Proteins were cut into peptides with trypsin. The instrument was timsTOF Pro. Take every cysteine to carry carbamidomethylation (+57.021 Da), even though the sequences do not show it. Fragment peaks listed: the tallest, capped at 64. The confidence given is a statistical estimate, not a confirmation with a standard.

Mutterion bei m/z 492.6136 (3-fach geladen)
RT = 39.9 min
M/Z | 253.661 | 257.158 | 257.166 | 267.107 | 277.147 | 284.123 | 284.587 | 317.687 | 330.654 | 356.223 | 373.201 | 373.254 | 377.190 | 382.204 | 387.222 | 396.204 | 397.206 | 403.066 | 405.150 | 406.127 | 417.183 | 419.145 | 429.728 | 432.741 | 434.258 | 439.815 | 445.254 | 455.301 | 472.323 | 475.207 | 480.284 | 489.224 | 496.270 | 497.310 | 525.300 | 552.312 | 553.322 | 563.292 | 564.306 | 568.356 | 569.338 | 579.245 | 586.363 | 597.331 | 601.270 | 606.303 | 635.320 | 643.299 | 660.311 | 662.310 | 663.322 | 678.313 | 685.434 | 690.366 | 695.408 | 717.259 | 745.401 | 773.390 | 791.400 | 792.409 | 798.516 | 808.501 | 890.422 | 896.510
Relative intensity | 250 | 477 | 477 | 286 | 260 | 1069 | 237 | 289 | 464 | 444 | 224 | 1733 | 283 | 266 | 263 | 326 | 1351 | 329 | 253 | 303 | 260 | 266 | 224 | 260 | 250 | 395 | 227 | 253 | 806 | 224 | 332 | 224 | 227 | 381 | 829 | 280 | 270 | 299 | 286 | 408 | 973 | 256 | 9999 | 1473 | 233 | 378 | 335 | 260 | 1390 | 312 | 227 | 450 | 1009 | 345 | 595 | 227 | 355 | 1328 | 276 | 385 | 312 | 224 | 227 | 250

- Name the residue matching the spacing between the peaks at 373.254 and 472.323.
  The interval measures 99.069 and matches valine (V), residue mass 99.068.

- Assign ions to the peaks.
  y3	373.254
y4	472.323
y5	586.363
y6	685.434
y7	798.516
b2	267.107
b5	563.292
b6	678.313
b7	791.400
b7^2	396.204
y2-17	257.158
y3-17	356.223
y4-17	455.301
y5-17	569.338
y8-17	896.510
b3-18	377.190
b6-18	660.311
b6-18^2	330.654
b7-18	773.390
internal PAD	284.123
internal PADL	397.206
internal PADLV	496.270

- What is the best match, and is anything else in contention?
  {"EHKPADLVNVVVR": "almost certain, 99%"}